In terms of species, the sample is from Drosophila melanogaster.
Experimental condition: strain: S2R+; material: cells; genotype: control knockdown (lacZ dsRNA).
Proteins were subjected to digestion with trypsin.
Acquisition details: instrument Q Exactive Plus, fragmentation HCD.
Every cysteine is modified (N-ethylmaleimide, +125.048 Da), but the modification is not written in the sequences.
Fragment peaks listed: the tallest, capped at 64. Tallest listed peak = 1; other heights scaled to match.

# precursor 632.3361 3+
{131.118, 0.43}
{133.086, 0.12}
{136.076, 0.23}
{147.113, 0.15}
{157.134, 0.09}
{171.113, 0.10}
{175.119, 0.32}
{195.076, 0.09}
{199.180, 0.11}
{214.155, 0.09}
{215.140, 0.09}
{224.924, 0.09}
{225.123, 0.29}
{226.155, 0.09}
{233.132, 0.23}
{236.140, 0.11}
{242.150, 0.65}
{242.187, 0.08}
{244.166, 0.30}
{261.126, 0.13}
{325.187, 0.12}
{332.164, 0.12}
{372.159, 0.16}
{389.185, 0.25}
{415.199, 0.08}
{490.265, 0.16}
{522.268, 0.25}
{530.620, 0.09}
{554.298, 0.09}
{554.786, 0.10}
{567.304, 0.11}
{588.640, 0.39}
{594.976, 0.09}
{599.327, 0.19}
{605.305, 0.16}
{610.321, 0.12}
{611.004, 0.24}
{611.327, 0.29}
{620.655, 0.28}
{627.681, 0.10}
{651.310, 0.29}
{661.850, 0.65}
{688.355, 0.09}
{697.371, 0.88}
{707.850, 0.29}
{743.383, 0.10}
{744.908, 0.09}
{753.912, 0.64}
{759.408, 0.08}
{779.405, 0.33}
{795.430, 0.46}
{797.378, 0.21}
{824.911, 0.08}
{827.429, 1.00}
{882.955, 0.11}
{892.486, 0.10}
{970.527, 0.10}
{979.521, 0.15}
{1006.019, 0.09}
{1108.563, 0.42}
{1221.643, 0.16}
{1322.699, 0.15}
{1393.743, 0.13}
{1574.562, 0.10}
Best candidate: LQM(ox)LATIESIKESPYR
Estimated probability: 99%
Intensity explained: 67% | Cleavages seen: 12 of 15 | Taxon: Drosophila melanogaster | Observed mass: 1893.986 Da | Residues the ladder does not order: L1-Q2, S13-Y15
Labelled peaks:
827.429,y14++
697.371,y12++
242.150,b2+
661.850,y11++
753.912,y13++
795.430,y14-CH4SO++
1108.563,y9+
779.405,y6+
175.119,y1+
225.123,b2-NH3+
611.327,y10++
651.310,y5+
522.268,y4+
389.185,b3+
611.004,precursor-CH4SO+++
233.132,int(M(ox)L-CO)
136.076,imm Y
490.265,y8++
1221.643,y10+
372.159,b3-NH3+
979.521,y8+
1322.699,y11+
1393.743,y12+
261.126,int(M(ox)L)
325.187,b3-CH4SO+
332.164,int(M(ox)LA)
892.486,y7+
554.786,y9++
744.908,y13-H2O++
215.140,int(TI)
214.155,a2+
242.187,int(IK)